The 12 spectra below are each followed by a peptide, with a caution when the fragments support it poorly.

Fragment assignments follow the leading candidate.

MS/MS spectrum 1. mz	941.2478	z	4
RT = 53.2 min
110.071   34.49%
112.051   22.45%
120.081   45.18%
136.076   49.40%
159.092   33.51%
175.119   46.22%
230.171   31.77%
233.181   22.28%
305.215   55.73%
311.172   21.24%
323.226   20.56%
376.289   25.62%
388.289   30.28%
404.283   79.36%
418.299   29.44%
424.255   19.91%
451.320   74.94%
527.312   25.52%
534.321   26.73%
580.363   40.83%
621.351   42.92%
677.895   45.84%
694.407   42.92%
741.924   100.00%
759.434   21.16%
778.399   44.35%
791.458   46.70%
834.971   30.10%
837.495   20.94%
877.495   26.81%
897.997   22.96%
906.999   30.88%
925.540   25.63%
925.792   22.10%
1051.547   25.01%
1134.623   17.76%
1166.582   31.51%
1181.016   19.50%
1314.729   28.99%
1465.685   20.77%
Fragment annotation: 451.320 = y1 +K(tmtpro) | 580.363 = y2 +E | 694.407 = y3 +N | 1051.547 = y7 | 1166.582 = y8 +N(deam) | 527.312 = b5++ | 621.351 = b7++ +ST | 677.895 = b8++ +L | 741.924 = b9++ +Q | 791.458 = b10++ +V | 834.971 = b11++ +S | 906.999 = b13++ +SG | 897.997 = b13-H2O++ | 159.092 = imm. W | 305.215 = cleaved tag
Peptide call: (tmtpro)-SGK(tmtpro)GDSTLQVSSGLNENLTVN(deam)GGGWNEK(tmtpro)
Match confidence: probable
Mods: a TMTpro tag on the N-terminus, a TMTpro tag on K3, deamidation on N21 and a TMTpro tag on K28
Chemical formula: C142[13C]21H264N38[15N]6O56
Error: -1.8 ppm

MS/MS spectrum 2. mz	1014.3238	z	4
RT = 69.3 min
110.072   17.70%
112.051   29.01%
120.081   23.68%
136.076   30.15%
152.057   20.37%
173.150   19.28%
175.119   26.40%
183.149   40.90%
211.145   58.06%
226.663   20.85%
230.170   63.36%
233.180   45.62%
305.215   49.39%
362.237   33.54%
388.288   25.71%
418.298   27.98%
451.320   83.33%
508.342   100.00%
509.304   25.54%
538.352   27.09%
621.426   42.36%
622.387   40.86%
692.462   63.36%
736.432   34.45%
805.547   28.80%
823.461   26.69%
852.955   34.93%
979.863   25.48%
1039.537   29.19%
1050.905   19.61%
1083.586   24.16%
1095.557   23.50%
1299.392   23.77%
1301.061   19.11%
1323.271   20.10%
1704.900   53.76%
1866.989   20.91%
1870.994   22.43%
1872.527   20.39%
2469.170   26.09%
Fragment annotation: 451.320 = y1 +K(tmtpro) | 508.342 = y2 +G | 621.426 = y3 +I | 692.462 = y4 +A | 805.547 = y5 +L | 362.237 = b1 +(tmtpro)-G | 509.304 = b2 +F | 622.387 = b3 +L | 736.432 = b4 +N | 823.461 = b5 +S | 1039.537 = b7 +SE | 1083.586 = b26+++ | 183.149 = internal LP-CO | 211.145 = internal LP | 120.081 = imm. F | 305.215 = cleaved tag
Peptide call: (tmtpro)-GFLNSSELSGLPAGPDREGSLK(tmtpro)DQLALAIGK(tmtpro) as its M+1 isotope
Match confidence: outside chance
Alternative assignments: (tmtpro)-GFLNSSELSGLPAGPDREGSLK(tmtpro)DQ(deam)LALAIGK(tmtpro) (outside chance)

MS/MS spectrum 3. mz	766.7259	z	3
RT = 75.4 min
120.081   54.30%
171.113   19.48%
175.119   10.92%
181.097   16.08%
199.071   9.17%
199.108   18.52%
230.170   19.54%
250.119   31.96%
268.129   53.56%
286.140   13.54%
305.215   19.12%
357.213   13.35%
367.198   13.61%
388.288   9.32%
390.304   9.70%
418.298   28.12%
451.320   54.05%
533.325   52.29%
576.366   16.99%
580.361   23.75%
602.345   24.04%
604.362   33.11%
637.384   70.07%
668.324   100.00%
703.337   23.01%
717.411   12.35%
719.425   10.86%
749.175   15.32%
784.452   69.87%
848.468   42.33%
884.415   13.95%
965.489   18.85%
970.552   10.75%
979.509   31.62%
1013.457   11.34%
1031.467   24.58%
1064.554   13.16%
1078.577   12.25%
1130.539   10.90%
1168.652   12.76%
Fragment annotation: 451.320 = y1 +K(tmtpro) | 580.361 = y2 +E | 637.384 = y3 +G | 784.452 = y4 +F | 970.552 = y6 +SV | 1168.652 = y8 +PT | 418.298 = b1 +(tmtpro)-I | 533.325 = b2 +D | 668.324 = b3 +C(diox) | 1031.467 = b6 +FSE | 1130.539 = b7 +V | 884.415 = b5-H2O | 1013.457 = b6-H2O | 390.304 = a1 | 171.113 = internal PT-CO | 181.097 = internal PT-H2O | 199.108 = internal PT | 268.129 = internal PTS-H2O | 286.140 = internal PTS | 120.081 = imm. F | 305.215 = cleaved tag
Peptide call: (tmtpro)-IDC(diox)FSEVPTSVFGEK(tmtpro)
Match confidence: probable
Mods: a TMTpro tag on the N-terminus, dioxidation on C3 and a TMTpro tag on K15
Chemical formula: C90[13C]14H162N18[15N]4O33S
Error: -8.2 ppm

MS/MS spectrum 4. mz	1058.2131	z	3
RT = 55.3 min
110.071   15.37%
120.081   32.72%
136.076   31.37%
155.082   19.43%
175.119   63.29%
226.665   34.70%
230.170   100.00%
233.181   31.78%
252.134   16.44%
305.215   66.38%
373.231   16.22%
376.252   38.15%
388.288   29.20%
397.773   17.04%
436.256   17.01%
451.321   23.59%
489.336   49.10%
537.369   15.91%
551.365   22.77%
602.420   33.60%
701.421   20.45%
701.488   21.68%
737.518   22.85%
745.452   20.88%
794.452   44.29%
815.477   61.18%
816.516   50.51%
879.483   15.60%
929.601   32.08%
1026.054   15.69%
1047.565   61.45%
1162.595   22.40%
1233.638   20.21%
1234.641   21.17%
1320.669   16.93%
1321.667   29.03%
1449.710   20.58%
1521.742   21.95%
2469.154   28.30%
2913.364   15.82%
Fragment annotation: 175.119 = y1 +R | 879.483 = y7 | 737.518 = b1 +(tmtpro)-K(tmtpro) | 397.773 = b2++ +G | 551.365 = b5++ +PPL | 701.421 = b9++ | 794.452 = b11++ +GE | 815.477 = y7-CH4SO | 1047.565 = y9-CH4SO | 1162.595 = y10-CH4SO | 1233.638 = y11-CH4SO | 1320.669 = y12-CH4SO | 1449.710 = y13-CH4SO | 120.081 = imm. F | 305.215 = cleaved tag | 1234.641 = y11-CH4SO isotope | 1321.667 = y12-CH4SO isotope
Peptide call: (tmtpro)-K(tmtpro)GPPLGGGEGEAESADTMPFVM(ox)LTR as its M+1 isotope
Match confidence: probable
Mods: a TMTpro tag on the N-terminus, a TMTpro tag on K1 and oxidation on M22
Chemical formula: C125[13C]14H225N31[15N]4O44S2

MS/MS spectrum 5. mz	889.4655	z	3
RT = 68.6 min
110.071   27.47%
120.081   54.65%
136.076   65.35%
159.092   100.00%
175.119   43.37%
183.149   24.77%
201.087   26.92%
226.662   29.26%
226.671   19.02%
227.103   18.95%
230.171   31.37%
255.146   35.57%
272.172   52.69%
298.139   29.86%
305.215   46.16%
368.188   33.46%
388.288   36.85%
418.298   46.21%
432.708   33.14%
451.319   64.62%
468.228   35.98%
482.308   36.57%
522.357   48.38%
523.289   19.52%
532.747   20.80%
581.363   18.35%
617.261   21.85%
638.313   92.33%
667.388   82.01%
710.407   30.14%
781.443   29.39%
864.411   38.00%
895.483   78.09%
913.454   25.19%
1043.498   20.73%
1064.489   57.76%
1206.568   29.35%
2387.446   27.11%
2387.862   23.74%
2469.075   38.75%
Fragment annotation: 451.319 = y1 +K(tmtpro) | 522.357 = y2 +A | 418.298 = b1 +(tmtpro)-L | 581.363 = b2 +Y | 710.407 = b3 +E | 781.443 = b4 +A | 895.483 = b5 +N | 136.076 = imm. Y | 159.092 = imm. W | 305.215 = cleaved tag
Peptide call: (tmtpro)-LYEANWMELQNN(deam)GYIAK(tmtpro)
Match confidence: uncertain
Alternative assignments: (tmtpro)-LYEANWMELQNNGYIAK(tmtpro) as its M+1 isotope (outside chance); (tmtpro)-LYEANWMELQN(deam)NGYIAK(tmtpro) (outside chance); (tmtpro)-LYEANWMELQ(deam)NNGYIAK(tmtpro) (outside chance)
Either deamidation, or the instrument picked a heavier isotope.

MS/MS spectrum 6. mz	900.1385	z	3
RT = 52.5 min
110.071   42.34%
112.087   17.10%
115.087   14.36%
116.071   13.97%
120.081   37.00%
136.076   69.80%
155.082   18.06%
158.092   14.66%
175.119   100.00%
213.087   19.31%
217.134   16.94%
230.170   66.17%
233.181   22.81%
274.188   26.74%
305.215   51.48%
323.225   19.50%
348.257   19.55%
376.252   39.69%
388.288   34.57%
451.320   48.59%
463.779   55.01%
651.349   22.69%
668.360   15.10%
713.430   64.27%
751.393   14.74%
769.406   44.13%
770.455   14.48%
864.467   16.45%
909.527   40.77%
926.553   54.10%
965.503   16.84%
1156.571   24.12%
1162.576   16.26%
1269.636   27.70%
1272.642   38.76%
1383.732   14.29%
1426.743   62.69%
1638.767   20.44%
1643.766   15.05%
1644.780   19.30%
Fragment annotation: 175.119 = y1 +R | 713.430 = y7 | 926.553 = y9 +GR | 463.779 = y9++ | 864.467 = y18++ | 965.503 = y20++ +MA | 376.252 = b1 +(tmtpro)-A | 668.360 = b3 +YE | 769.406 = b4 +T | 1156.571 = b9 | 158.092 = y1-NH3 | 909.527 = y9-NH3 | 1426.743 = y14-NH3 | 751.393 = b4-H2O | 348.257 = a1 | 112.087 = imm. R-NH3 | 120.081 = imm. F | 136.076 = imm. Y | 305.215 = cleaved tag
Peptide call: (tmtpro)-AYETMAGAGVPFSAN(deam)GRPLASGIR
Match confidence: probable
Mods: a TMTpro tag on the N-terminus and deamidation on N15
Chemical formula: C112[13C]7H189N31[15N]2O36S
Error: +2.5 ppm

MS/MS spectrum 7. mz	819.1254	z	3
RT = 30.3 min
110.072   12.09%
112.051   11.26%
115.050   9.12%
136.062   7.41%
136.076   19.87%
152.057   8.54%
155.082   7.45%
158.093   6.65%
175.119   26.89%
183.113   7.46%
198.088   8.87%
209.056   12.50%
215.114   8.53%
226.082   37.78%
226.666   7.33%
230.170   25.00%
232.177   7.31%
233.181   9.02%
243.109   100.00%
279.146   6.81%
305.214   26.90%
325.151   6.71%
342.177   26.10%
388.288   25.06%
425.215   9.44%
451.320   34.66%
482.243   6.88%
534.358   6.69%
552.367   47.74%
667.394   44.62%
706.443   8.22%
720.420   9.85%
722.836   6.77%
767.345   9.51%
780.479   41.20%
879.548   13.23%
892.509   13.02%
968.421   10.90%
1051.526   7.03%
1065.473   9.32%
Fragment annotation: 451.320 = y1 +K(tmtpro) | 552.367 = y2 +T | 667.394 = y3 +D | 780.479 = y4 +I | 879.548 = y5 +V | 243.109 = b2 +NQ | 342.177 = b3 +V | 534.358 = y2-H2O | 226.082 = b2-NH3 | 325.151 = b3-NH3 | 425.215 = b4-H2O | 215.114 = a2 | 115.050 = internal GG | 706.443 = internal TATK(tmtpro) | 720.420 = internal TK(tmtpro)AD | 305.214 = cleaved tag
Peptide call: NQVTATK(tmtpro)ADGGTQVIDTK(tmtpro)
Match confidence: probable
Mods: a TMTpro tag on K7 and a TMTpro tag on K18
Chemical formula: C92[13C]14H181N25[15N]4O36
Error: -1.3 ppm

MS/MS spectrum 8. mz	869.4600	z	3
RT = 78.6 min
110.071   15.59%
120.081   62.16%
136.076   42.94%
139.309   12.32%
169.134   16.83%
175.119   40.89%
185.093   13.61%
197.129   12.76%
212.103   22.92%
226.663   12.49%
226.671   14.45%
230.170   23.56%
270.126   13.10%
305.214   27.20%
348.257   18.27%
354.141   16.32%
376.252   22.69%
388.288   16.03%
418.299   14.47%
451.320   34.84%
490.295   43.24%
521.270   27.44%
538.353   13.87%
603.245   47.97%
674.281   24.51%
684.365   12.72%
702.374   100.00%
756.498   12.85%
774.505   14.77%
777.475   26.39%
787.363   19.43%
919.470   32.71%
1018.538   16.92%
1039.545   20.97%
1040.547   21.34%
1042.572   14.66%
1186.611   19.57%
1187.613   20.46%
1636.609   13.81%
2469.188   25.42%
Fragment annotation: 175.119 = y1 +R | 777.475 = y7 | 603.245 = b2 +(tmtpro)-C(triox)M(ox) | 674.281 = b3 +A | 787.363 = b4 +L | 110.071 = imm. H | 120.081 = imm. F | 305.214 = cleaved tag
Peptide call: (tmtpro)-C(triox)M(ox)ALAQLLVEQNFPAIAIHR
Match confidence: uncertain

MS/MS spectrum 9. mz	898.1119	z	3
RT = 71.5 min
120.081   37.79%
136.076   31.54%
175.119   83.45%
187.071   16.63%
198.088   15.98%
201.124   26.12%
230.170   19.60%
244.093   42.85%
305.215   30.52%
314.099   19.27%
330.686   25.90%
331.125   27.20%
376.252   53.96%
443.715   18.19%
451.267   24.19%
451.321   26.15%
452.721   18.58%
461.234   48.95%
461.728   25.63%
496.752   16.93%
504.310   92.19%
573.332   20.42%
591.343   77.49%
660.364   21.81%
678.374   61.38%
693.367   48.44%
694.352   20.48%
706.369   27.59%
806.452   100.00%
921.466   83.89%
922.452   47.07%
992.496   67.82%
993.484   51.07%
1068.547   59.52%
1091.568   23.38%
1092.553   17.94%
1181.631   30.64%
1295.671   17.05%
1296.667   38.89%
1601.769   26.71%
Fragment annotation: 175.119 = y1 +R | 451.267 = y3 +YL | 693.367 = y6 +GGQ | 806.452 = y7 +L | 1068.547 = y9 +FD | 1181.631 = y10 +L | 1296.667 = y11 +N(deam) | 1601.769 = y14 +SSM | 376.252 = b1 +(tmtpro)-A | 504.310 = b2 +Q | 591.343 = b3 +S | 678.374 = b4 +S | 921.466 = b6 +QD | 992.496 = b7 +A | 1091.568 = b8 +V | 573.332 = b3-H2O | 660.364 = b4-H2O | 187.071 = internal DA | 244.093 = internal QD | 331.125 = internal SQD | 120.081 = imm. F | 136.076 = imm. Y | 305.215 = cleaved tag
Peptide call: (tmtpro)-AQSSQDAVSSMN(deam)LFDLGGQYLR
Match confidence: uncertain
Alternative assignments: (tmtpro)-AQSSQ(deam)DAVSSMNLFDLGGQYLR (outside chance); (tmtpro)-AQSSQDAVSSMNLFDLGGQYLR as its M+1 isotope (outside chance)

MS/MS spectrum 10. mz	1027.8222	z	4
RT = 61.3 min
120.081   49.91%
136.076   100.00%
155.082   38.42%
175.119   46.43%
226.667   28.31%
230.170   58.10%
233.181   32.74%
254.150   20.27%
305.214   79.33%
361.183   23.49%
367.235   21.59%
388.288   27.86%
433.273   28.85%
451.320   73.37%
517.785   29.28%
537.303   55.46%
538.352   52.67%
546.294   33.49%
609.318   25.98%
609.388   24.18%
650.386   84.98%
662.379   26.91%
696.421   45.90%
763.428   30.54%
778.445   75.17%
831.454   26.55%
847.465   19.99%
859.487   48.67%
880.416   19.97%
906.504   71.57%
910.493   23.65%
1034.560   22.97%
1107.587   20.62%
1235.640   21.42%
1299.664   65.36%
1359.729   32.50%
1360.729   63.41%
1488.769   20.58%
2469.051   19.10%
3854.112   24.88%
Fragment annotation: 451.320 = y1 +K(tmtpro) | 538.352 = y2 +S | 609.388 = y3 +A | 696.421 = y4 +S | 859.487 = y5 +Y | 1488.769 = y12 | 537.303 = b2 +(tmtpro)-TM | 650.386 = b3 +I | 778.445 = b4 +Q | 906.504 = b5 +Q | 1034.560 = b6 +Q | 1235.640 = b9 +GGS | 136.076 = imm. Y | 305.214 = cleaved tag
Peptide call: (tmtpro)-TMIQQQGGSIVNVGSIVGLK(tmtpro)GNSGQSVYSASK(tmtpro) as its M+1 isotope
Match confidence: favoured
Alternative assignments: (tmtpro)-TMIQQQGGSIVN(deam)VGSIVGLK(tmtpro)GNSGQSVYSASK(tmtpro) (outside chance)
Either deamidation, or the instrument picked a heavier isotope.

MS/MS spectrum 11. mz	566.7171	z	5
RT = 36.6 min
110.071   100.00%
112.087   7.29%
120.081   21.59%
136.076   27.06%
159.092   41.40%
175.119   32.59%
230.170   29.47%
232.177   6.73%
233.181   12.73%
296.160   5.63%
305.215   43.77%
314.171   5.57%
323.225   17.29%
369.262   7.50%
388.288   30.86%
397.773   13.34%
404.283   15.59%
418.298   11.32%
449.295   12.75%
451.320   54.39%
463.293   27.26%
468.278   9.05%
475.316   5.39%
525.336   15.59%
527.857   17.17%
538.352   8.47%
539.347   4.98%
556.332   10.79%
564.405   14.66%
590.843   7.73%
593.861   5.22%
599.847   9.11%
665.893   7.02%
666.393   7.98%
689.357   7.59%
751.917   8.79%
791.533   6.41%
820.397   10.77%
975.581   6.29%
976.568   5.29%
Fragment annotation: 451.320 = y1 +K(tmtpro) | 564.405 = y2 +L | 525.336 = y6++ | 593.861 = y7++ +H | 665.893 = y9++ +GS | 751.917 = y11++ +GN(deam) | 369.262 = b1++ +(tmtpro)-K(tmtpro) | 397.773 = b2++ +G | 463.293 = b3++ +M | 556.332 = b4++ +W | 599.847 = b5++ +S | 590.843 = b5-H2O++ | 110.071 = imm. H | 112.087 = imm. R-NH3 | 159.092 = imm. W | 305.215 = cleaved tag | 666.393 = y9++ isotope
Peptide call: (tmtpro)-K(tmtpro)GMWSEGN(deam)GSHTIRDLK(tmtpro)
Match confidence: probable
Alternative assignments: (tmtpro)-K(tmtpro)GMWSEGNGSHTIRDLK(tmtpro) as its M+1 isotope (outside chance)
Either deamidation, or the instrument picked a heavier isotope.
Mods: a TMTpro tag on the N-terminus, a TMTpro tag on K1, deamidation on N8 and a TMTpro tag on K17
Chemical formula: C105[13C]21H204N28[15N]6O36S
Error: +2.3 ppm

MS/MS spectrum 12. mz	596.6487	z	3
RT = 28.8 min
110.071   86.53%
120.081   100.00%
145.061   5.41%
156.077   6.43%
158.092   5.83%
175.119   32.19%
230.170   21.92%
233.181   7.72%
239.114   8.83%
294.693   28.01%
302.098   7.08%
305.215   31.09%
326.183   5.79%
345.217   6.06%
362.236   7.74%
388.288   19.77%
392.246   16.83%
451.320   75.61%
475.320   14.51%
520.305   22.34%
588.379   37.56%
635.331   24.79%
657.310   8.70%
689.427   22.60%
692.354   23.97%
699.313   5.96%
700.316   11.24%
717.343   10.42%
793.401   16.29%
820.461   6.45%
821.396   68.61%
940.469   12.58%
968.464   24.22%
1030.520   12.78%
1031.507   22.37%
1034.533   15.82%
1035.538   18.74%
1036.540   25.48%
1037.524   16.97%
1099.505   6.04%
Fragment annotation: 451.320 = y1 +K(tmtpro) | 588.379 = y2 +H | 294.693 = y2++ | 689.427 = y3 +T | 345.217 = y3++ | 820.461 = y4 +M | 392.246 = b1 +(tmtpro)-S | 520.305 = b2 +Q | 635.331 = b3 +N(deam) | 692.354 = b4 +G | 821.396 = b5 +E | 968.464 = b6 +F | 1099.505 = b7 +M | 793.401 = a5 | 940.469 = a6 | 239.114 = internal TH | 302.098 = internal N(deam)GE | 110.071 = imm. H | 120.081 = imm. F | 305.215 = cleaved tag
Peptide call: (tmtpro)-SQN(deam)GEFMTHK(tmtpro)
Match confidence: secure
Mods: a TMTpro tag on the N-terminus, deamidation on N3 and a TMTpro tag on K10
Chemical formula: C65[13C]14H124N16[15N]4O24S
Error: +4.1 ppm

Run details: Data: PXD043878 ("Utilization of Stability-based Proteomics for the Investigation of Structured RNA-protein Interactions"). The sample under study is from Homo sapiens. The sample: strain: LNCaP; material: nuclear lysate. Digestion protease: trypsin. The instrument in this experiment was Orbitrap Exploris 480; ions were fragmented by HCD.